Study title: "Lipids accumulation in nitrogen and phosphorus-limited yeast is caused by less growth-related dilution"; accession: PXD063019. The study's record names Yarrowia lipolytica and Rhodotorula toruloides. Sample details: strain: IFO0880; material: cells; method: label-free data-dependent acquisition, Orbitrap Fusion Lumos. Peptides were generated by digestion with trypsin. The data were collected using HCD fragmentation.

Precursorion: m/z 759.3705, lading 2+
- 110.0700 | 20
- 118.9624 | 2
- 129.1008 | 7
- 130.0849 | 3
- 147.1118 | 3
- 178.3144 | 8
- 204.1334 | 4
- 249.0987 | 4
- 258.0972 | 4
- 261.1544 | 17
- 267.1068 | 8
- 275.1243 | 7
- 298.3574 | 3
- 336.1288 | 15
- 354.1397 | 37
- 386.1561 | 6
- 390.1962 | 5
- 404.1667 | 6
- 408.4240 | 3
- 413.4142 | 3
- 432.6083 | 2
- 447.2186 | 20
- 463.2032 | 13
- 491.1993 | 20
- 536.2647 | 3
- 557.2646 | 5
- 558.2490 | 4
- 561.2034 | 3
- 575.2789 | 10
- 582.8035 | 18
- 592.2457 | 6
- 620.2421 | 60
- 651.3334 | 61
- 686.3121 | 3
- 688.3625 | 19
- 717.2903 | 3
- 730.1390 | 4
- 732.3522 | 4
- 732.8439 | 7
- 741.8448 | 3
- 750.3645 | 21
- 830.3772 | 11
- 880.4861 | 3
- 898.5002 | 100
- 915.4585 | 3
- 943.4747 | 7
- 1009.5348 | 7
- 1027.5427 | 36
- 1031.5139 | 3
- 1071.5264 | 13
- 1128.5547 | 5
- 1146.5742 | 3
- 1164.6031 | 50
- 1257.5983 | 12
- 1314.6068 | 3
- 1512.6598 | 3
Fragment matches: y1 +K = 147.1118 | y2 +G = 204.1334 | y3 +G = 261.1544 | y4 +E = 390.1962 | y5 +G = 447.2186 | y6 +Q = 575.2789 | y7 +I = 688.3625 | y9 +PI = 898.5002 | y10 +E = 1027.5427 | y11 +H = 1164.6031 | y11^2 = 582.8035 | y12^2 +H = 651.3334 | b3 +SEH = 354.1397 | b4 +H = 491.1993 | b5 +E = 620.2421 | b6 +P = 717.2903 | b7 +I = 830.3772 | b8 +I = 943.4747 | b9 +Q = 1071.5264 | b9^2 = 536.2647 | b10 +G = 1128.5547 | b11 +E = 1257.5983 | b12 +G = 1314.6068 | b13^2 +G = 686.3121 | y1-18 = 129.1008 | y1-17 = 130.0849 | y6-18 = 557.2646 | y6-17 = 558.2490 | y9-18 = 880.4861 | y10-18 = 1009.5348 | y11-18 = 1146.5742 | b3-18 = 336.1288 | a4 = 463.2032 | a5 = 592.2457 | parent-18^2 = 750.3645 | internal-EH-18 = 249.0987 | internal-EH = 267.1068 | internal-HH = 275.1243 | internal-EHH-18 = 386.1561 | internal-EHH = 404.1667 | immonium H = 110.0700
Possible sequences:
1. SEHHEPIIQGEGGK [uncertain]
2. SEHHEPILQGEGGK [uncertain]
I/L variants: identical fragment masses.
Precursor neutral mass: 1516.726 Da